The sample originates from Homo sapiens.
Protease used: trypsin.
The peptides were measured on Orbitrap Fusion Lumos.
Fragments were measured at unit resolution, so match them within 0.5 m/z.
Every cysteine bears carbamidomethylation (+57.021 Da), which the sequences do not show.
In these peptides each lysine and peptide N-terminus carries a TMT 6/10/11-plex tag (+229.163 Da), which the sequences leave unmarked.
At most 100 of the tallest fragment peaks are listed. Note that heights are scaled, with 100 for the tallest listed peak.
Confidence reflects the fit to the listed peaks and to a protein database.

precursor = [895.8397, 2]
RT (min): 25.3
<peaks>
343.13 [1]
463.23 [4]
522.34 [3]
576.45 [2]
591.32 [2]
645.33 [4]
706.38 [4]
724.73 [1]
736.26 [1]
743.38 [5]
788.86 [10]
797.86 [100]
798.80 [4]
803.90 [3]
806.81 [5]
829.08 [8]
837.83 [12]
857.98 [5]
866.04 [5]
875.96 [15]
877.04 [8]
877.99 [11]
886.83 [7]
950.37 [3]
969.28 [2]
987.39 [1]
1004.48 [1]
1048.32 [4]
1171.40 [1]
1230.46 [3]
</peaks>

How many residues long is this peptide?
The peptide has 13 residues.

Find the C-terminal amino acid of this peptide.
The residue is arginine (R).

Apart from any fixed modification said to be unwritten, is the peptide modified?
Yes, this peptide carries phosphorylation on S3 and phosphorylation on S7.

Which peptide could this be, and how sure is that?
* YES[+79.9663]DEDS[+79.9663]LGSSGR	95%

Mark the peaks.
463.23 [y5]; 522.34 [b2]; 576.45 [y6]; 591.32 [b3-H3PO4]; 645.33 [y7-H3PO4]; 706.38 [b4-H3PO4]; 743.38 [y7]; 886.83 [parent-H2O++]; 950.37 [b6-H3PO4]; 969.28 [y9-H2O]; 1004.48 [y10-H3PO4]; 1048.32 [b6]; 1171.40 [y11-H3PO4]; 1230.46 [b8-H3PO4]